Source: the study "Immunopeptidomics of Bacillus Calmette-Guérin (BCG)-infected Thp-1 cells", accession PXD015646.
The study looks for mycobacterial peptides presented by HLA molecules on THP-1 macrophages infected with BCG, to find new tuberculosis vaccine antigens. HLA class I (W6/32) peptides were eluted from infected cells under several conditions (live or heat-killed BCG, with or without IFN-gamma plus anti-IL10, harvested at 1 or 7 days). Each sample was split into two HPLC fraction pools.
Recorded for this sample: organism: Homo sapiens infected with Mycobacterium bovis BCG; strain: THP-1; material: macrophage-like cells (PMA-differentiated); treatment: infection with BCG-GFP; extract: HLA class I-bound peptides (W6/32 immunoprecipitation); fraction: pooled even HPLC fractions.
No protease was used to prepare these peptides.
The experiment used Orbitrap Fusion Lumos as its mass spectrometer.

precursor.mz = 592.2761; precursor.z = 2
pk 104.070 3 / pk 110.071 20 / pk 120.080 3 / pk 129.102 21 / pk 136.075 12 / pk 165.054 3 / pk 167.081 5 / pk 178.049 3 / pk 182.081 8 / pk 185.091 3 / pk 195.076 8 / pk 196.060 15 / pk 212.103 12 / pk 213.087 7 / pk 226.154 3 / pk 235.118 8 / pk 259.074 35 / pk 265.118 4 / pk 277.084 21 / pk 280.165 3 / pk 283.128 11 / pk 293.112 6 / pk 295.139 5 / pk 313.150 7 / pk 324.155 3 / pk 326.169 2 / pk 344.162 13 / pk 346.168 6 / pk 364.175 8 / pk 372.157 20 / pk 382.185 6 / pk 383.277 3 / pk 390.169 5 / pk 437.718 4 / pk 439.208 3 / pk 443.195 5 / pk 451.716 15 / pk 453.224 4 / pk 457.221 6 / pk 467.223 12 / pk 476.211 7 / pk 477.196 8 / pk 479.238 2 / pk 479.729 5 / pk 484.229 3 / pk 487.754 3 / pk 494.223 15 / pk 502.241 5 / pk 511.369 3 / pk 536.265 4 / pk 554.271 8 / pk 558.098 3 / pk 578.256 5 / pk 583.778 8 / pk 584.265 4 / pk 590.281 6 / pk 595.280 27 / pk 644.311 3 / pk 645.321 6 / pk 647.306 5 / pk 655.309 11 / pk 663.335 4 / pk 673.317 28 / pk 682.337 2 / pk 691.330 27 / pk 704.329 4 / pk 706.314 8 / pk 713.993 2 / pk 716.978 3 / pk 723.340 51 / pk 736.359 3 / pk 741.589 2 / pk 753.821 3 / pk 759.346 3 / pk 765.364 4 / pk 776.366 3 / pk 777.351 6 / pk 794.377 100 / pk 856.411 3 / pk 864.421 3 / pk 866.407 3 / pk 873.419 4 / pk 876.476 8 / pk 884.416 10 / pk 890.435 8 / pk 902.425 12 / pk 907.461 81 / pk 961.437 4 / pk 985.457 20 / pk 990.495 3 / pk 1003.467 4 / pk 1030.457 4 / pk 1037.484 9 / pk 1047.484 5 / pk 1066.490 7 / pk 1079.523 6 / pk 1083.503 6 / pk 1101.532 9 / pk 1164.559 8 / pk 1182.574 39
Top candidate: EM(ox)IAQQREY - high
Modifications: oxidation on M2 | Formula: C49H78N14O18S | Calculated mass: 1182.5339 Da | Error: +3.1 ppm | Intensity explained: 43% | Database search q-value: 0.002 | Precursor neutral mass: 1182.538 Da | Order taken from the database: E1-M2
Peaks accounted for: {"imm Y": 136.075, "y1": 182.081, "b2-CH4SO": 213.087, "b2-H2O": 259.074, "b2": 277.084, "y2-H2O": 293.112, "b3-CH4SO": 326.169, "b3-H2O": 372.157, "b3": 390.169, "b4-H2O": 443.195, "y3": 467.223, "y4-NH3": 578.256, "y4": 595.280, "y5-NH3": 706.314, "y5": 723.340, "y6-H2O": 776.366, "y6-NH3": 777.351, "y6": 794.377, "b7": 873.419, "y7-NH3": 890.435, "y7": 907.461, "y8-CH4SO": 990.495}